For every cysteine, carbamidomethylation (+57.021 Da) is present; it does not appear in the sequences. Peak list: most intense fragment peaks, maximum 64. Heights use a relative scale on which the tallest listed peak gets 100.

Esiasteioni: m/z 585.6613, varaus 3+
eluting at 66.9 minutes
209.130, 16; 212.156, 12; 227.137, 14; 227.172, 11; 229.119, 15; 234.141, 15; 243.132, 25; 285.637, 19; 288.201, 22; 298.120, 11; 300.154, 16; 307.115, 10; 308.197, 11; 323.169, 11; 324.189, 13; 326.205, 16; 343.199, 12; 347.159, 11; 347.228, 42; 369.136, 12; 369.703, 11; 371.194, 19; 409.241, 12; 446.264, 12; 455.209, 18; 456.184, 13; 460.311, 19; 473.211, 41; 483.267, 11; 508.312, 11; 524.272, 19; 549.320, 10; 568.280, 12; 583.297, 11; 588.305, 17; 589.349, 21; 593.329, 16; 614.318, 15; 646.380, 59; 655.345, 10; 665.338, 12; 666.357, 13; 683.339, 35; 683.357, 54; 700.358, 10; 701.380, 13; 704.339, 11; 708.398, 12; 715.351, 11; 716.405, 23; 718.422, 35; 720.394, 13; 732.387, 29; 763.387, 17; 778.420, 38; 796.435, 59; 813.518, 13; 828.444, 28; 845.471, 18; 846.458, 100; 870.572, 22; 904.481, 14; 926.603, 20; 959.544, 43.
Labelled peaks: 234.14 (y2), 347.23 (y3), 460.31 (y4), 589.35 (y5), 646.38 (y6), 846.46 (y8), 959.54 (y9), 473.21 (b4), 683.36 (b6), 796.44 (b7), 828.44 (y8-H2O), 298.12 (b2-NH3), 455.21 (b4-H2O), 456.18 (b4-NH3), 665.34 (b6-H2O), 778.42 (b7-H2O), 243.13 (int(LE)), 300.15 (int(GEL)), 371.19 (int(LEAG))
Interpretation: WQGTPLLLEAGELISK, 99%
Mods: none; Monoisotopic mass: 1753.9614 Da

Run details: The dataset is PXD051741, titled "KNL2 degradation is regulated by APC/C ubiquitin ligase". Organism: Arabidopsis thaliana. Conditions of this sample: extract: IgG bead affinity purification, in-gel tryptic digest. The protease here was trypsin. Instrument for these spectra: maXis.